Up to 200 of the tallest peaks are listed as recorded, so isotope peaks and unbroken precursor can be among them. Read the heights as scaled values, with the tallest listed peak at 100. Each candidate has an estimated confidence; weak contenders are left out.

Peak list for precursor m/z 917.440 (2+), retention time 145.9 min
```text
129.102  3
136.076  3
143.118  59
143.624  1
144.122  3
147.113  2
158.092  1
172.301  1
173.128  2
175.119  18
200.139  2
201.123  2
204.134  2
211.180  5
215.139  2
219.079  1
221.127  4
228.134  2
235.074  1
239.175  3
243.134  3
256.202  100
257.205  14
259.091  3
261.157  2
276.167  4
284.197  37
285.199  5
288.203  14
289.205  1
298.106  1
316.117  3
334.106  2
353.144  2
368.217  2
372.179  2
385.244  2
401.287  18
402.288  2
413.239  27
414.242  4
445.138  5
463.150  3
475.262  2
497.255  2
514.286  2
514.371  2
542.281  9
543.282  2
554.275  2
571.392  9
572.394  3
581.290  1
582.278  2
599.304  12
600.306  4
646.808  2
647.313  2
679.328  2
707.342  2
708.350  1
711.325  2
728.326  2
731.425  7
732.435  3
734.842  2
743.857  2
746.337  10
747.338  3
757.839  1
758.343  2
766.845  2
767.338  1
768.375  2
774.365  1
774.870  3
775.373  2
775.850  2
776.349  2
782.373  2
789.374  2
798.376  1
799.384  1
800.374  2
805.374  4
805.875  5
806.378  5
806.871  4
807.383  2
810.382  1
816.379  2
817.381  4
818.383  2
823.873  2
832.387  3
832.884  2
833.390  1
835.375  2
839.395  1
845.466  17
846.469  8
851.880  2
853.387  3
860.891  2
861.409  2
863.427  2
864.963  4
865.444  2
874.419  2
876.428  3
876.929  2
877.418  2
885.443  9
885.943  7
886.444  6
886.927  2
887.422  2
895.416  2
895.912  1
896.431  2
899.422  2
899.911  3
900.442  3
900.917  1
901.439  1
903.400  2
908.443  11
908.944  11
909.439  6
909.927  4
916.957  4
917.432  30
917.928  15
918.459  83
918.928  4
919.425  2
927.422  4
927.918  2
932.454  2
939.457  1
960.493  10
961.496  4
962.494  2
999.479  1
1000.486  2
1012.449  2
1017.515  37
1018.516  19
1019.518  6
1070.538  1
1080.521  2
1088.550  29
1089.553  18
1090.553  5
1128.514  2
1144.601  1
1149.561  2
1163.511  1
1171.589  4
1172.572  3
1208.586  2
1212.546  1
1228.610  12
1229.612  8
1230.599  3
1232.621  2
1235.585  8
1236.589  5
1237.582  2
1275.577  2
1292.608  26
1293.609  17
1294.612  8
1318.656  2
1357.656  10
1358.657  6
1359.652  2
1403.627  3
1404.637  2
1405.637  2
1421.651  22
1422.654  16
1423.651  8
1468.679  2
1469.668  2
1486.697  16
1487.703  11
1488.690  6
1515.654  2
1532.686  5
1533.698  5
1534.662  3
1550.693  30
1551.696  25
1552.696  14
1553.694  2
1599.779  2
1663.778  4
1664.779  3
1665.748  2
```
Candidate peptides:
* [Carbamidomethyl]-LLEEGM[Oxidation]AGDNC[Carbamidomethyl]GLLLR: 0.70
Measured neutral mass: 1832.865 Da
Interpreted peaks: y1 (175.119), y2 (288.203), y3 (401.287), y4 (514.371), y5 (571.392), y6 (731.425), y7 (845.466), y8 (960.493), y9 (1017.515), y10 (1088.550), y11 (1235.585), y12 (1292.608), y12++ (646.808), y13 (1421.651), y13++ (711.325), y14 (1550.693), y14++ (775.850), y15 (1663.778), y15++ (832.387), b2 (284.197), b3 (413.239), b4 (542.281), b5 (599.304), b6 (746.337), b7 (817.381), y1-NH3 (158.092), y9-NH3 (1000.486), y10-H2O (1070.538), y11-CH4SO (1171.589), y12-CH4SO (1228.610), y12-NH3 (1275.577), y13-CH4SO (1357.656), y13-CH4SO++ (679.328), y14-CH4SO (1486.697), y14-H2O (1532.686), y14-H2O++ (766.845), y14-NH3++ (767.338), y15-CH4SO (1599.779), y15-NH3++ (823.873), b5-H2O (581.290), b6-H2O (728.326), a1 (143.118), a2 (256.202), a3 (385.244), a4 (514.286), precursor-CH4SO++ (885.443), precursor-H2O++ (908.443), int. LE-CO (215.139), int. M[Oxidation]A (219.079), int. LE (243.134), int. EE (259.091), int. EGM[Oxidation] (334.106), int. LEE (372.179), int. EEGM[Oxidation] (463.150), a1 iso1 (144.122), a2 iso1 (257.205), b2 iso1 (285.199), y2 iso1 (289.205), y3 iso1 (402.288), b3 iso1 (414.242), b4 iso1 (543.282), y5 iso1 (572.394), b5 iso1 (600.306), y12++ iso1 (647.313), y6 iso1 (732.435), b6 iso1 (747.338), y14++ iso1 (776.349), b7 iso1 (818.383), y15++ iso1 (832.884), y15++ iso2 (833.390), y7 iso1 (846.469), precursor-CH4SO++ iso1 (885.943), precursor-CH4SO++ iso2 (886.444), precursor-H2O++ iso1 (908.944), precursor-H2O++ iso2 (909.439), y8 iso1 (961.496), y8 iso2 (962.494), y9 iso1 (1018.516), y9 iso2 (1019.518), y10 iso1 (1089.553), y10 iso2 (1090.553), y12-CH4SO iso1 (1229.612), y11 iso1 (1236.589), y11 iso2 (1237.582), y12 iso1 (1293.609), y12 iso2 (1294.612), y13-CH4SO iso1 (1358.657), y13-CH4SO iso2 (1359.652), y13 iso1 (1422.654), y13 iso2 (1423.651), y14-CH4SO iso1 (1487.703), y14-H2O iso1 (1533.698), y14 iso1 (1551.696), y14 iso2 (1552.696), y14 iso3 (1553.694), y15 iso1 (1664.779)

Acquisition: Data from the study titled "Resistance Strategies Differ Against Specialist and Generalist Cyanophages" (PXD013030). Sample details: organism: Synechococcus; treatment: uninfected. Proteins were subjected to digestion with trypsin. Run on Q Exactive, fragmented with HCD.